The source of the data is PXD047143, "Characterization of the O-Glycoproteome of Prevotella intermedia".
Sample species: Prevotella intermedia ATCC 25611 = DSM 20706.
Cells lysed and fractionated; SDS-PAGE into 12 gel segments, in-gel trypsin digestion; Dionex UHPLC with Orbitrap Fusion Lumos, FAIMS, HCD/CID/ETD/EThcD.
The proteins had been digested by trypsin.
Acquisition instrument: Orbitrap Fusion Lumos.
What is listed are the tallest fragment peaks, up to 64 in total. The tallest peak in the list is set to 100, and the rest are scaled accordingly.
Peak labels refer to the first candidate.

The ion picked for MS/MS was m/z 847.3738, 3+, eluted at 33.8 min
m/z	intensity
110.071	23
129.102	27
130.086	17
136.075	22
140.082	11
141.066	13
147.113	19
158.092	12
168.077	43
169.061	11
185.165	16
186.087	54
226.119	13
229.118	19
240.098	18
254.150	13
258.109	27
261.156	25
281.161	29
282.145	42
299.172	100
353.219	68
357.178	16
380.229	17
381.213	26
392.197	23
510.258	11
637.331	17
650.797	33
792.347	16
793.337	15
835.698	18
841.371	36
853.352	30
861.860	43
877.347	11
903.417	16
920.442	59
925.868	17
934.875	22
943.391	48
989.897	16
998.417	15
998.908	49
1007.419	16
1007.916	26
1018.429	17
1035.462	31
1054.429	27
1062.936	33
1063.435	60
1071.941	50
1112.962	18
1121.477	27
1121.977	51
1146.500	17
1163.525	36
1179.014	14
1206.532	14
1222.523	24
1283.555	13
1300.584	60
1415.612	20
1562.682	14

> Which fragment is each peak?
147.113	y1
261.156	y2
392.197	y3
920.442	y7
1035.462	y8
1163.525	y9
1300.584	y10
650.797	y10^2
1415.612	y11
1562.682	y12
861.860	y13^2
943.391	y14^2
1007.419	y15^2
1071.941	y16^2
1121.477	y17^2
1206.532	y19^2
186.087	b2
299.172	b3
129.102	y1-H2O
130.086	y1-NH3
903.417	y7-NH3
1146.500	y9-NH3
1283.555	y10-NH3
853.352	y13-NH3^2
934.875	y14-NH3^2
998.417	y15-H2O^2
998.908	y15-NH3^2
1062.936	y16-H2O^2
1063.435	y16-NH3^2
1112.962	y17-NH3^2
168.077	b2-H2O
169.061	b2-NH3
281.161	b3-H2O
282.145	b3-NH3
380.229	b4-H2O
381.213	b4-NH3
510.258	b5-NH3
637.331	b6-H2O
1222.523	b10-H2O
158.092	a2
841.371	p-H2O^3
229.118	internal VE
240.098	internal EQ-H2O
258.109	internal EQ
357.178	internal VEQ
110.071	Imm-H
136.075	Imm-Y
1007.916	y15^2 13C
1121.977	y17^2 13C

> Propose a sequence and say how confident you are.
#1 QGLVEQYC[+57.0215]FDHQDGRWEMNK: 99%

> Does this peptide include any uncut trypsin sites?
Yes: after R15 (1 in all).